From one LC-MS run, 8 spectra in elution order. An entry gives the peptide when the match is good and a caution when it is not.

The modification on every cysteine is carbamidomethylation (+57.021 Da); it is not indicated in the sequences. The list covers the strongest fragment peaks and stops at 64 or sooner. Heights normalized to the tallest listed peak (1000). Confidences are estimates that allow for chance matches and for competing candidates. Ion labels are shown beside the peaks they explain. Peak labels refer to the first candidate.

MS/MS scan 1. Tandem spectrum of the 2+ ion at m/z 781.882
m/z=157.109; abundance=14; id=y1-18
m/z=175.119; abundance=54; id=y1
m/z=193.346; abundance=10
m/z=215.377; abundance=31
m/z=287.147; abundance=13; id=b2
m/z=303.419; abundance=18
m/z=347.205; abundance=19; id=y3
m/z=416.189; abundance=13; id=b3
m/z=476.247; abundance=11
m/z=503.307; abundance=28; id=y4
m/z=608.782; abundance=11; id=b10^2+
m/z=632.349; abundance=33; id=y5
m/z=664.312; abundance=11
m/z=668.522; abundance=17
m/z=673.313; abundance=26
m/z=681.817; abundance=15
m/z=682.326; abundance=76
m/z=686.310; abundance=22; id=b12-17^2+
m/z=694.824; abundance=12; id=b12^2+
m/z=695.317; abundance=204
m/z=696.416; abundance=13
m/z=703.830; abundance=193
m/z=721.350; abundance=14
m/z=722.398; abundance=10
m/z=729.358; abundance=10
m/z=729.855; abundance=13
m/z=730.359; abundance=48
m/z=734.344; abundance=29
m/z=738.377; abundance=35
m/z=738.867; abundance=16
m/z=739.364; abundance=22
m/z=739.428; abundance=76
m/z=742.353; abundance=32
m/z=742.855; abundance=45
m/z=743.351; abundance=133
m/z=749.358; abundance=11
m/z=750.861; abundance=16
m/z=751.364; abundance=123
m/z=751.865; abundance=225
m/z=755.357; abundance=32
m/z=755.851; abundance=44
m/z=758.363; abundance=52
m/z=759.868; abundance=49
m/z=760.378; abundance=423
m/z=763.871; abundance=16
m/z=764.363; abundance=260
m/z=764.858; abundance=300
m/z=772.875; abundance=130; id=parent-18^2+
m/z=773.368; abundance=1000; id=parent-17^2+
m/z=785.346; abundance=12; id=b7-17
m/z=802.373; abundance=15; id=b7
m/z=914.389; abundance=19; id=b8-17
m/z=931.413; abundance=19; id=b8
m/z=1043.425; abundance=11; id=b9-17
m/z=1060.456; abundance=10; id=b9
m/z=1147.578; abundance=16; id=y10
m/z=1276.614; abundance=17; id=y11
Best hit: [Carbamyl]-SRESVAEEERATR
How sure: possible
Could also be: -

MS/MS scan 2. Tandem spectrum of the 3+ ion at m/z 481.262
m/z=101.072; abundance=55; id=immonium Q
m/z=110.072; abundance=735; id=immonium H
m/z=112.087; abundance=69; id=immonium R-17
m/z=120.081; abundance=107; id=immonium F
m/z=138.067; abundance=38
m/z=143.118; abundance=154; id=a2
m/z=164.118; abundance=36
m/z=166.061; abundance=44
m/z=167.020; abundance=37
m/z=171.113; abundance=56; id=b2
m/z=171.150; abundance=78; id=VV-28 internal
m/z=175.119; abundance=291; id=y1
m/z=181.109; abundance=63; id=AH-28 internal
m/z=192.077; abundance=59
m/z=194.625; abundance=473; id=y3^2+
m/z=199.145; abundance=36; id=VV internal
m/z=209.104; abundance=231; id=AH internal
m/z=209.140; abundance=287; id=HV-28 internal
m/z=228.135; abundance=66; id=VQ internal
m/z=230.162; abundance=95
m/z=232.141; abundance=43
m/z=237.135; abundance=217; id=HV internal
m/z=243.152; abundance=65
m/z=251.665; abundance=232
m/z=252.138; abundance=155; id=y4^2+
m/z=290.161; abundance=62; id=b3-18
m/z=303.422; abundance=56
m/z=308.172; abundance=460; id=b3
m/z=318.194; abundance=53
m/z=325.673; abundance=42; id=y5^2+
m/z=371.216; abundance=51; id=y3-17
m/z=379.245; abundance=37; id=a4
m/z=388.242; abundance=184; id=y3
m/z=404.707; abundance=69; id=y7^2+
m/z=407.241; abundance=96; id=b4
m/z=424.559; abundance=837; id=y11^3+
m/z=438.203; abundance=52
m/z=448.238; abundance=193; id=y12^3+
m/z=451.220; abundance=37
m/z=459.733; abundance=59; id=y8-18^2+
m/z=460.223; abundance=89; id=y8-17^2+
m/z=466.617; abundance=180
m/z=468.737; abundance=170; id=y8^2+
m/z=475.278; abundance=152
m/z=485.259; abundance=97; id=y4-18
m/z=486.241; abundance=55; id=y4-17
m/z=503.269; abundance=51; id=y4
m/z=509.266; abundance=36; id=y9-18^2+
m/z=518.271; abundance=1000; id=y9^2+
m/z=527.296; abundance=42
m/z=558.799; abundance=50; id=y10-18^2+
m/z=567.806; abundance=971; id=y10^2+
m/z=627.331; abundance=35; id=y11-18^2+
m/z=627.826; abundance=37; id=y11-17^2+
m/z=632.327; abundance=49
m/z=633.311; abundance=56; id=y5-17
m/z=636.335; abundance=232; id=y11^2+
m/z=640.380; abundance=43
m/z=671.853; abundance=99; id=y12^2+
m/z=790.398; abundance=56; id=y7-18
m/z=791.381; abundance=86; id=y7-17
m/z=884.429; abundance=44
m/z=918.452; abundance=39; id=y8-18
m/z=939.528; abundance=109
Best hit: VAHVVQSAFN[Deamidated]GRR
How sure: confident
Could also be: -

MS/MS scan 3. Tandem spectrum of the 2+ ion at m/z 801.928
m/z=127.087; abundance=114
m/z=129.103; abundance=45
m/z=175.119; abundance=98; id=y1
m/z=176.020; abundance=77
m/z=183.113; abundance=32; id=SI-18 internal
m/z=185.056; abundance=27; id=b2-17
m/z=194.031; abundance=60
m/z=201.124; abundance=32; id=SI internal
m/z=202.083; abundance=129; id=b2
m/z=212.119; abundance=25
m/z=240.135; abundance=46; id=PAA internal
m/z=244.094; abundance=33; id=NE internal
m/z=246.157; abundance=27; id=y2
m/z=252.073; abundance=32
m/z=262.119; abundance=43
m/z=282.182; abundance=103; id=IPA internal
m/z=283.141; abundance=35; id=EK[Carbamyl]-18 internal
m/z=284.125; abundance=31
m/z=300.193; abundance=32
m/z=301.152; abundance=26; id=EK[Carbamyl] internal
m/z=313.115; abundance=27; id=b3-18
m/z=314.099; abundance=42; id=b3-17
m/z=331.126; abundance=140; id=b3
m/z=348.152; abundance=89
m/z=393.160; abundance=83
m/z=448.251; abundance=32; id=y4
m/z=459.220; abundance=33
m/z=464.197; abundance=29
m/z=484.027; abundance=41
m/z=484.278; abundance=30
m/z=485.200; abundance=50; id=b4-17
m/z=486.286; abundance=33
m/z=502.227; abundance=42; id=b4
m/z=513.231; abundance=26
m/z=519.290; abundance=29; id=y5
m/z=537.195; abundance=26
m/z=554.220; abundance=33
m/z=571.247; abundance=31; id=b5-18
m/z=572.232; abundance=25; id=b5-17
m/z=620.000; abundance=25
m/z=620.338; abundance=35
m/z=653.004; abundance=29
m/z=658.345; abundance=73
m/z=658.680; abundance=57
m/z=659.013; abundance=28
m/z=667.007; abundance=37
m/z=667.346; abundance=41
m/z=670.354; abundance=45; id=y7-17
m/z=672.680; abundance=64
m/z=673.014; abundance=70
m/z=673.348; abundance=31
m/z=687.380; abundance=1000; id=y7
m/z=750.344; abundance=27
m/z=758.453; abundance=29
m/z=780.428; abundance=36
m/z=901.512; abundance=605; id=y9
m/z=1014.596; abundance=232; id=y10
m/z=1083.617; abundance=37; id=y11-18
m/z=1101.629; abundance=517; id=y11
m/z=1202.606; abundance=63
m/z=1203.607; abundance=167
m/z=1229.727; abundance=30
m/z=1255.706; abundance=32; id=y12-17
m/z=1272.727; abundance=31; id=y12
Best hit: SNEK[Carbamyl]SITIPAATTAR
How sure: probable
Could also be: -

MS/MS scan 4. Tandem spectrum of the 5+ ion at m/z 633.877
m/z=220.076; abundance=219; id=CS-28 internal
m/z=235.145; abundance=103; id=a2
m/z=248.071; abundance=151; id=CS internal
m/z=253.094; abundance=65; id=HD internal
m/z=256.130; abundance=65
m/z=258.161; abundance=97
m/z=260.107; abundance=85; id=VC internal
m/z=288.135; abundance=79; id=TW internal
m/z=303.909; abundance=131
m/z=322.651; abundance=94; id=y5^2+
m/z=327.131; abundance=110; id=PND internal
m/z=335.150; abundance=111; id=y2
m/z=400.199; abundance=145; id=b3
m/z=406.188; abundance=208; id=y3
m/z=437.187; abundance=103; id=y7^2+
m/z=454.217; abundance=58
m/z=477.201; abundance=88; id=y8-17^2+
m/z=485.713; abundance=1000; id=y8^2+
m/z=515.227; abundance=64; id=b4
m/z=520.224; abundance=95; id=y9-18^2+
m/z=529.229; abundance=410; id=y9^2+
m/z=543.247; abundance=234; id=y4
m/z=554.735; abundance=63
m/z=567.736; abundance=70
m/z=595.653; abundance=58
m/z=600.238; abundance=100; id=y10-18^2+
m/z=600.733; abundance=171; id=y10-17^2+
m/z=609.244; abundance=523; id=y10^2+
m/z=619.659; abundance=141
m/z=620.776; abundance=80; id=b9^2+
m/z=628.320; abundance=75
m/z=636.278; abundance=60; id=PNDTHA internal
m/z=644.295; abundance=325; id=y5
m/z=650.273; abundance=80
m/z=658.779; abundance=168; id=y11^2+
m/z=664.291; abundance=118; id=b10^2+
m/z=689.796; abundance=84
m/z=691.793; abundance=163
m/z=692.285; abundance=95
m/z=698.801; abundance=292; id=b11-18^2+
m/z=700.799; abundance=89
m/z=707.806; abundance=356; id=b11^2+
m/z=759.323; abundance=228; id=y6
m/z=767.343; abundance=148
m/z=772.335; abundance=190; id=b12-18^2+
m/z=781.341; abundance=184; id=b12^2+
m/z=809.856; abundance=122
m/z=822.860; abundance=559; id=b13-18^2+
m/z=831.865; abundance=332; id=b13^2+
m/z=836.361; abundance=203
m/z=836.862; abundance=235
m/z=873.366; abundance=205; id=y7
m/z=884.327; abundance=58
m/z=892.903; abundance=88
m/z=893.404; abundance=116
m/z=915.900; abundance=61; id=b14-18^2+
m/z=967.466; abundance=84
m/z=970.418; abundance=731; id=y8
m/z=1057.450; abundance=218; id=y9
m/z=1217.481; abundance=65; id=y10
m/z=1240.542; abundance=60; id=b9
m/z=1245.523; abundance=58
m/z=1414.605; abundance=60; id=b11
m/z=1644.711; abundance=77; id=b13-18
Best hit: VYHDQYRYDSSFTWVCSPNDTHACR selected as M+1
How sure: confident
Could also be: -

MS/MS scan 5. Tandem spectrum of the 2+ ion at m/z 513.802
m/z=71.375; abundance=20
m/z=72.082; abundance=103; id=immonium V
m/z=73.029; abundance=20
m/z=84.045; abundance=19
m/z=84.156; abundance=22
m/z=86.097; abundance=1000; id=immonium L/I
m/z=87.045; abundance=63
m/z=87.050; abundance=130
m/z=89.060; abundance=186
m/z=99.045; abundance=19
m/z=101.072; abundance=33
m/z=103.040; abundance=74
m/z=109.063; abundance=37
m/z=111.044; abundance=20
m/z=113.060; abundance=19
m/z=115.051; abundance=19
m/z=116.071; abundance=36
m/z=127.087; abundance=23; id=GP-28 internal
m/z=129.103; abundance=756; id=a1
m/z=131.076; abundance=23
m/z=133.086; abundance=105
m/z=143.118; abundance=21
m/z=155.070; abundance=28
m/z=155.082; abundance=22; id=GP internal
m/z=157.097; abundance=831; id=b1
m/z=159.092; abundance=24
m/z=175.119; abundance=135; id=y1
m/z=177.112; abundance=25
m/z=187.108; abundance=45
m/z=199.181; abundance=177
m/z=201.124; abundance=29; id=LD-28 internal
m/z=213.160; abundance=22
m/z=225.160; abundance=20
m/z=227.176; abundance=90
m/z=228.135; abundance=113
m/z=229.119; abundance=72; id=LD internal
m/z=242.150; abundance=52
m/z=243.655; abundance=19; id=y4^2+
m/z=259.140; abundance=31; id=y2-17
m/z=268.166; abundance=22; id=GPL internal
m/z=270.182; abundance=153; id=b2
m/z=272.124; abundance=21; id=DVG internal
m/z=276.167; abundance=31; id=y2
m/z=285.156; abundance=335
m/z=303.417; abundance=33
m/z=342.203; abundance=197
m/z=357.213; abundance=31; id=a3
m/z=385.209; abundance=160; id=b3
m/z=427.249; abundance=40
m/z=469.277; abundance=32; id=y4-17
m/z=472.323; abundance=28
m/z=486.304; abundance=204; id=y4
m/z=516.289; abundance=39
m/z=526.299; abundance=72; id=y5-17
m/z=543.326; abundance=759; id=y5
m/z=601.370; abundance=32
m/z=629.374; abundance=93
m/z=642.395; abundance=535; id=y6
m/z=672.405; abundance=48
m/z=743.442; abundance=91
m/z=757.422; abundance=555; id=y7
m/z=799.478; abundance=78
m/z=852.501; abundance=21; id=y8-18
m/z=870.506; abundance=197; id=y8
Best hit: [Carbamyl]-LLDVGPLTR
How sure: probable
Could also be: -

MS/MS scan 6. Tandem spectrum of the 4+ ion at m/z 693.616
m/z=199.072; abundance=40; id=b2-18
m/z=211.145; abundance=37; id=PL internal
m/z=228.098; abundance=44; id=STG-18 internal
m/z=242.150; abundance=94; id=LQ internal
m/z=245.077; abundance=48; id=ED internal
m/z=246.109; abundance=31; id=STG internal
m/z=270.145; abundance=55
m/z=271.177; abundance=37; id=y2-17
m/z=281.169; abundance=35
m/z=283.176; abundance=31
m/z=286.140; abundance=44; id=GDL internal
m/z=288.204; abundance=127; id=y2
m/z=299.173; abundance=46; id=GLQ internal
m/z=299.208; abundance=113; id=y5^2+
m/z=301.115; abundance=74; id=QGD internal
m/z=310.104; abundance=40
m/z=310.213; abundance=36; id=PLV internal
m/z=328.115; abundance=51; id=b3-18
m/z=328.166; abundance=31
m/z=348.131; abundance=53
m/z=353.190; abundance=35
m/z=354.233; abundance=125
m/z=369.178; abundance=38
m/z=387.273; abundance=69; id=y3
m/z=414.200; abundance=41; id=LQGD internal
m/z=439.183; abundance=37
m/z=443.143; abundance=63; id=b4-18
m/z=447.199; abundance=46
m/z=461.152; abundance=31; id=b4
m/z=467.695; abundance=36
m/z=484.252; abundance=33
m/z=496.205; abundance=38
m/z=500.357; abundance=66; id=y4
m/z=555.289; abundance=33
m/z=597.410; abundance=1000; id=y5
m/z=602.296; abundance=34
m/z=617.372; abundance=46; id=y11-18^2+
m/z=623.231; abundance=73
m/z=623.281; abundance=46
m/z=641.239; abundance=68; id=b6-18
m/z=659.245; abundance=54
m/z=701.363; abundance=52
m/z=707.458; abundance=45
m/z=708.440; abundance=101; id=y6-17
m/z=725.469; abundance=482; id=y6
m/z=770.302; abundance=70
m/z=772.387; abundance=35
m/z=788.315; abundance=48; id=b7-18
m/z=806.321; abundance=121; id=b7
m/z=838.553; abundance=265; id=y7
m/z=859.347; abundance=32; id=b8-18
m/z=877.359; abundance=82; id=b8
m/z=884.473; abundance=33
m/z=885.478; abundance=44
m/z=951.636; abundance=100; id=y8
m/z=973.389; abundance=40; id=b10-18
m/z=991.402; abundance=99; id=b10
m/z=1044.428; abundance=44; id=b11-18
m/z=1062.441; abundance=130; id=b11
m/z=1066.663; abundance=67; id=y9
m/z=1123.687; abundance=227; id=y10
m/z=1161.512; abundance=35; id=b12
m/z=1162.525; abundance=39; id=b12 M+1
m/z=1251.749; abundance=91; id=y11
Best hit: ESEDPTFAGGAVSTGLQGDLIQPLVIR selected as M+1
How sure: confident
Could also be: -

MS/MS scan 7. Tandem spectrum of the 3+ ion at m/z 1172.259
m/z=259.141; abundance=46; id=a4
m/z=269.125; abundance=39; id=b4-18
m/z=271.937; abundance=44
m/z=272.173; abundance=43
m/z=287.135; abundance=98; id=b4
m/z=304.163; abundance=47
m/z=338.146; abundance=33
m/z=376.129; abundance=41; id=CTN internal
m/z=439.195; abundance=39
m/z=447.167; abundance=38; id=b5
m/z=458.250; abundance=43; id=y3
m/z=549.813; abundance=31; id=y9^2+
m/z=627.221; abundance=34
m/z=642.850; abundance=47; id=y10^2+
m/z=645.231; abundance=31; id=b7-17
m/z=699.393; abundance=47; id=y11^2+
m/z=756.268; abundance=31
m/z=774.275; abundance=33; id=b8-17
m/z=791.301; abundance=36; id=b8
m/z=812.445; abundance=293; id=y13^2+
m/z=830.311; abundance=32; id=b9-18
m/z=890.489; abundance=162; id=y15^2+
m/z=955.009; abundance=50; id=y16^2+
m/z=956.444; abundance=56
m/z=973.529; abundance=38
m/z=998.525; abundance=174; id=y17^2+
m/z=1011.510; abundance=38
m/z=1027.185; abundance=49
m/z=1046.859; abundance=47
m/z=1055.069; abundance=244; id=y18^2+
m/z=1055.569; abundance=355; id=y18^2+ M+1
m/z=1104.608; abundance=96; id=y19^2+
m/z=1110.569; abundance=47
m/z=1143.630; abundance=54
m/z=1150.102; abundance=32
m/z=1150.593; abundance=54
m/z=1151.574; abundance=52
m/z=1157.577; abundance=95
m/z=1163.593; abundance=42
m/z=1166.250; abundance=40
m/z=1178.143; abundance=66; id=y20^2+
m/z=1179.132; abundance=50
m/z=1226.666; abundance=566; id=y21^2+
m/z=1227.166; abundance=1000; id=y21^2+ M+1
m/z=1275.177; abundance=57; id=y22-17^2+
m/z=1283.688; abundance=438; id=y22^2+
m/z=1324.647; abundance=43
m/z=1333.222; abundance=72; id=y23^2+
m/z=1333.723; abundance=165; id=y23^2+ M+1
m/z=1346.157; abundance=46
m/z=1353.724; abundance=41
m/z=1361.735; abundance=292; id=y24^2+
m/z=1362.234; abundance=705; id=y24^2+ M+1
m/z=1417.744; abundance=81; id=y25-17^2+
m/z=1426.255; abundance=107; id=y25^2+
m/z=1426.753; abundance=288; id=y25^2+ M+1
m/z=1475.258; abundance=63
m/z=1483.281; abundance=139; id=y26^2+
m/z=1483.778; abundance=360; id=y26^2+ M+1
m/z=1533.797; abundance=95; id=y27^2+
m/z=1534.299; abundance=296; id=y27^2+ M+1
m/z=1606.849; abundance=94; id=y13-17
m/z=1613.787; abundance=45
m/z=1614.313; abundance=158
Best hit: TGGACTNEGVNPFVLSEGVPEIWSLGLRNPWR selected as M+2
How sure: confident
Could also be: -

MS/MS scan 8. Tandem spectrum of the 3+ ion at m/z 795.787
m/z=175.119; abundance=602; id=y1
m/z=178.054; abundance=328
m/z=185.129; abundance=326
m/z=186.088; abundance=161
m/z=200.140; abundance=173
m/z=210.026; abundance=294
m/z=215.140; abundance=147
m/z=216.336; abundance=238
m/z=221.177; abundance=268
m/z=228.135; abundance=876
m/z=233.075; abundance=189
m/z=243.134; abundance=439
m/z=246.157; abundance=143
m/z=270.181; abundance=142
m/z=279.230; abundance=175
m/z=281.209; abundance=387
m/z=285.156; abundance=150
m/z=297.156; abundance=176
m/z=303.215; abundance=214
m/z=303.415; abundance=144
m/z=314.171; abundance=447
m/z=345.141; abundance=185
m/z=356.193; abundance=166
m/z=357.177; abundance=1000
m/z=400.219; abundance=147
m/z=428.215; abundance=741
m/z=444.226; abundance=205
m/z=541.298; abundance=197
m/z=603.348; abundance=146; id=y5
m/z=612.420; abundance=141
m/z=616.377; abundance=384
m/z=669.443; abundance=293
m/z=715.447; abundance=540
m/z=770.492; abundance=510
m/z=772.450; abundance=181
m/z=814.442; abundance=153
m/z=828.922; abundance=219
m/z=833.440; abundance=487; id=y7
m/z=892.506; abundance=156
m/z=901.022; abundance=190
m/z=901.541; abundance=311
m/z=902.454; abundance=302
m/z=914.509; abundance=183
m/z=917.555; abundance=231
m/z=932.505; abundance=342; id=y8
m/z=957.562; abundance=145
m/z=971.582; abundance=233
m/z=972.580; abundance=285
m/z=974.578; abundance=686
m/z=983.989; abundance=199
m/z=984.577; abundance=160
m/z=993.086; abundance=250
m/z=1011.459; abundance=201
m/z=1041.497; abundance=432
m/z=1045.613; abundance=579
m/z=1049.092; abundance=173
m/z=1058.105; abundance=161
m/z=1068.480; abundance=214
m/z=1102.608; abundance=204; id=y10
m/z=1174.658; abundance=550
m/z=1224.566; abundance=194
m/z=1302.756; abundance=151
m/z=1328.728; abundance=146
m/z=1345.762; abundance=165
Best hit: IGSLLTVEAGELVGIVTESDLIR selected as M+1
How sure: possible
Could also be: -

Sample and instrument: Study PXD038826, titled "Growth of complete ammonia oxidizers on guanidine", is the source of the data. Material from Candidatus Nitrospira inopinata was analysed. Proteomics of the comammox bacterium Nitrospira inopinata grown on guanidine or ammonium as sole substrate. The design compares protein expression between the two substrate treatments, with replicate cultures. Enzymatic digestion was performed using trypsin. Run on Q Exactive HF, fragmented with HCD.